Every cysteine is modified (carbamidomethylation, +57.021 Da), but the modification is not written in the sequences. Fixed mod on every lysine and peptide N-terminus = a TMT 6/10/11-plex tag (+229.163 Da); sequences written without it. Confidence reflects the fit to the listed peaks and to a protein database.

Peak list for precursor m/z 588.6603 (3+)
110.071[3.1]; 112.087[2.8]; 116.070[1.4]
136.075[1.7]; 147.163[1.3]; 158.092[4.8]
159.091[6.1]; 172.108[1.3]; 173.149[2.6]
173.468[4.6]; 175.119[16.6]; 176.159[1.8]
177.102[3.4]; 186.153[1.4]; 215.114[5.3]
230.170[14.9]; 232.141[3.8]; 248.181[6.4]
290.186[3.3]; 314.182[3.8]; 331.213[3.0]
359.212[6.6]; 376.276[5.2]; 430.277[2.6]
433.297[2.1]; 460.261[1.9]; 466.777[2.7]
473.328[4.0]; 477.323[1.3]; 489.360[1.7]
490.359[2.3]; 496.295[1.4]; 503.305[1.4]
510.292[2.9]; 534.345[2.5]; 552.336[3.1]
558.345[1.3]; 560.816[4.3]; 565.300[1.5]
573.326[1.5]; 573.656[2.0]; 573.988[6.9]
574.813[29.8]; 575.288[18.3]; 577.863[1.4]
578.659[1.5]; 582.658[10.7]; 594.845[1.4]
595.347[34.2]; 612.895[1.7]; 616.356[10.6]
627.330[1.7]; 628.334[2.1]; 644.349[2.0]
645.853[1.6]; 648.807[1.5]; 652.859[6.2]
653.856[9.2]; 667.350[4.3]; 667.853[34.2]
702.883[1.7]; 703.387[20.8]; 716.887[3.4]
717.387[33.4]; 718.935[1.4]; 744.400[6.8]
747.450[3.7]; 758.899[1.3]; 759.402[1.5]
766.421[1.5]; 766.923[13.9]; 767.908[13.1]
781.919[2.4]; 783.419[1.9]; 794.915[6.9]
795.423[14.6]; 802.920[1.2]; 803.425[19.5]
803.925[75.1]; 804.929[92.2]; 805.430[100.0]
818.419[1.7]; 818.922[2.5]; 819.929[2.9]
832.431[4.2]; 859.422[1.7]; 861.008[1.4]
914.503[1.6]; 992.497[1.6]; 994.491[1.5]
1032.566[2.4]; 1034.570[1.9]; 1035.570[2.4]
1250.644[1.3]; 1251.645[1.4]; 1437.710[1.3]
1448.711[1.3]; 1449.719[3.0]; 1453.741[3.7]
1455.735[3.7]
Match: ETDKSEWVVGR
Posterior probability: 0.99
Molecular formula: C72[13C]8H128N18[15N]2O24
Calculated mass: 1762.9619 Da
Matched intensity: 37%
Cleavages seen: 10 of 10
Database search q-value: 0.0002
Protein: Valine--tRNA ligase, mitochondrial (CTHT_0011860, G0S102)
Taxon: Chaetomium thermophilum
Precursor neutral mass: 1762.959 Da
Order not shown by the fragments: none
Annotated peaks: 595.347 y8++ | 667.853 b7++ | 717.387 b8++ | 574.813 b6++ | 703.387 y10++ | 575.288 b3 | 175.119 y1 | 230.170 cleaved tag | 766.923 b9++ | 582.658 precursor-H2O+++ | 616.356 y5 | 359.212 b1 | 652.859 y9++ | 159.091 immonium W | 215.114 y2-NH3 | 158.092 y1-NH3 | 832.431 y7 | 232.141 y2 | 314.182 y3-NH3 | 510.292 b5++ | 112.087 immonium R-NH3 | 466.777 b4++ | 430.277 y4 | 644.349 y9-NH3++ | 460.261 b2

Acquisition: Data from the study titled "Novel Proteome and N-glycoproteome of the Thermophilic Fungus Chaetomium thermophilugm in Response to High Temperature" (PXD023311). The sample under study is from Thermochaetoides thermophila. Sample conditions: strain: CGMCC 3.17990; material: mycelium; medium: CCM medium; time: 3 days growth; temperature: 30, 50 and 55 °C mixed in one TMT set; fraction: 15. Protease for the digest: trypsin. Run on Q Exactive Plus, fragmented with HCD.